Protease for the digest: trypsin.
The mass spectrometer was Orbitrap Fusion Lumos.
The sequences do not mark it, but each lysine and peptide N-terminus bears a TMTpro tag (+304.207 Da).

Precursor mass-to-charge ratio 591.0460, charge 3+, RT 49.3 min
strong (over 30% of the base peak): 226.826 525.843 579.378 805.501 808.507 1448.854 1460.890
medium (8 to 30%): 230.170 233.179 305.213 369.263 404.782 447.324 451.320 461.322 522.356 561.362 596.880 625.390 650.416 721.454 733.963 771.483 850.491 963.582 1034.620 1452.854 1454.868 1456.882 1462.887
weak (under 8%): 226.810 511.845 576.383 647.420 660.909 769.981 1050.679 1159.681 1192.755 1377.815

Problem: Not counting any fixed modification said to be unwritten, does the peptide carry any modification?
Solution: No.

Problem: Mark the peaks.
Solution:
305.213	intact tag
369.263	b1++
404.782	b2++
451.320	y1
461.322	b3++
522.356	y2
525.843	b4++
561.362	b5++
579.378	y3
596.880	b6++
625.390	b7++
650.416	y4
660.909	b8++
721.454	y5
850.491	y6
963.582	y7
1034.620	y8
1050.679	b4
1192.755	b6

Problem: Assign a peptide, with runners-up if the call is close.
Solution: KALEAAGAK (prob. 0.99)